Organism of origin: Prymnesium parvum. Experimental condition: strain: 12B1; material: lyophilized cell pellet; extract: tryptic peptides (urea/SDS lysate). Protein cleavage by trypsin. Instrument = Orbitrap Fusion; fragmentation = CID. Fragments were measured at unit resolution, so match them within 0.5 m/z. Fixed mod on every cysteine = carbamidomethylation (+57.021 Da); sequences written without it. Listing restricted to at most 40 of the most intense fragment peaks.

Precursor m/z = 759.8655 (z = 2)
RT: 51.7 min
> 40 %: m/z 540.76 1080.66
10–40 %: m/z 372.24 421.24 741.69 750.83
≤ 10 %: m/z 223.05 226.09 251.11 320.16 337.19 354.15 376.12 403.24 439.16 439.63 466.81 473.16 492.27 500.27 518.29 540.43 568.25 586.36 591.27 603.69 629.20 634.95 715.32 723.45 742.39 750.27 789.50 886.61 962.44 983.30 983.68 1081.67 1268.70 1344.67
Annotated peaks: y7 (789.50) | y8 +P (886.61) | y9 +P (983.68) | y9²⁺ (492.27) | y10 +P (1080.66) | y10²⁺ (540.76) | y11²⁺ +T (591.27) | y12 +S (1268.70) | y12²⁺ (634.95) | b2 +SY (251.11) | b4 +ST (439.16) | b3-H2O (320.16) | b4-H2O (421.24) | b5-H2O (518.29) | a2 (223.05) | a13 (1344.67) | precursor-H2O²⁺ (750.83) | y10 M+1 (1081.67)
Likeliest peptide: SYSTPPPPIETDSK
Probability: 0.90
Theoretical neutral mass: 1517.7250 Da | Error: -5.6 ppm | Backbone bonds with an ion: 6 of 13 | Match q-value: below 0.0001 | From protein: phosphoglycerate mutase (2,3-diphosphoglycerate-dependent) (AB1Y20_011002, A0AB34IMS7) | Protein positions: 154-167 | Organism: Prymnesium parvum | Neutral mass: 1517.716 Da